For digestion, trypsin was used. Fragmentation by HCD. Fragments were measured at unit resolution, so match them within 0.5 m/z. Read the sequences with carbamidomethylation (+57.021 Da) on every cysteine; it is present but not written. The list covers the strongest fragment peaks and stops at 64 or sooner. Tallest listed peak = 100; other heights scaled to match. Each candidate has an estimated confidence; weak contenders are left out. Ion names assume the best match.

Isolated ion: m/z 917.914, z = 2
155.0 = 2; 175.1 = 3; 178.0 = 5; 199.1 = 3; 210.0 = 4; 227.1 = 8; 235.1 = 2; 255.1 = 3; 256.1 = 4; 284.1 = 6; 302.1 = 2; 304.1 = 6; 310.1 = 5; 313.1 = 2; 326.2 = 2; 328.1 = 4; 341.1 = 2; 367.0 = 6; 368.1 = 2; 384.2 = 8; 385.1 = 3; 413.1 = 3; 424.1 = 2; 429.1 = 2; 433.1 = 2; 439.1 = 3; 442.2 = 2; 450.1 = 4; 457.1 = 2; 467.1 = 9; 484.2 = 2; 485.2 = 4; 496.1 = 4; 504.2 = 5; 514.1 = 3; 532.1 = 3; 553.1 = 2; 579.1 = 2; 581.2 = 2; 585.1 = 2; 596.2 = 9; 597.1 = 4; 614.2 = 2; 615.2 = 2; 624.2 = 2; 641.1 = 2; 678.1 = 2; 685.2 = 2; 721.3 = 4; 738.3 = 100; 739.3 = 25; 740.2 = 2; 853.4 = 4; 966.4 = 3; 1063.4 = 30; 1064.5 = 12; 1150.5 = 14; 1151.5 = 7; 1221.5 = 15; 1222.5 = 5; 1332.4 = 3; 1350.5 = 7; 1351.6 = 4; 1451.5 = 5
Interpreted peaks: {"175.1": "y1", "304.1": "y2", "433.1": "y3", "504.2": "y4", "738.3": "y6", "853.4": "y7", "966.4": "y8", "1063.4": "y9", "532.1": "y9^2", "1150.5": "y10", "1221.5": "y11", "1350.5": "y12", "1451.5": "y13", "255.1": "b3", "384.2": "b4", "485.2": "b5", "614.2": "b6", "624.2": "y5-NH3", "721.3": "y6-NH3", "367.0": "b4-NH3", "467.1": "b5-H2O", "596.2": "b6-H2O", "227.1": "a3", "457.1": "a5", "739.3": "y6 M+1", "1064.5": "y9 M+1", "1151.5": "y10 M+1", "1222.5": "y11 M+1", "1351.6": "y12 M+1"}
Sequence: [Carbamyl]-GGPETEASPLDPHAEER
ID confidence: 85%
Bond coverage: 13 of 16
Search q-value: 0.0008